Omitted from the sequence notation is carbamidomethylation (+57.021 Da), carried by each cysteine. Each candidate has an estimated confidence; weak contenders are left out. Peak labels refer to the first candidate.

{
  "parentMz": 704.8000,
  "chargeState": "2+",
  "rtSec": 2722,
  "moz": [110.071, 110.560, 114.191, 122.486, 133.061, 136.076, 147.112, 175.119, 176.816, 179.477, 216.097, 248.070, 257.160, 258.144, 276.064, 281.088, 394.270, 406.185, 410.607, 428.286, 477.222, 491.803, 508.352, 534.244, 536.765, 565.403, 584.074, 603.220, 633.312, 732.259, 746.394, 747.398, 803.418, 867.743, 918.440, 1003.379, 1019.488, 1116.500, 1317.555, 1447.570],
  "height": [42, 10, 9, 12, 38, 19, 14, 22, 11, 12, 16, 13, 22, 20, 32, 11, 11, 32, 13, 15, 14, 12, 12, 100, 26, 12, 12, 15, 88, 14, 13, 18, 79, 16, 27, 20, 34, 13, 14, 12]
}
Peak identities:
175.119 → y1
406.185 → y3
477.222 → y4
534.244 → y5
633.312 → y6
746.394 → y7
803.418 → y8
918.440 → y9
1019.488 → y10
276.064 → b2
1116.500 → y11-NH3
248.070 → a2
216.097 → internal NT
Possible identities:
* DCNTDGLVGAACR | secure
Modified residues: only the fixed ones
Chemical formula: C53H89N19O22S2
Error: -1.2 ppm
Bonds covered: 10 of 12
Species: Sparus aurata
Neutral mass: 1407.585 Da

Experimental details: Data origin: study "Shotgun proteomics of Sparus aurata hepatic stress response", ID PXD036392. The biological material was derived from Sparus aurata. Protein digestion was performed with trypsin. Note that the instrument was Q Exactive.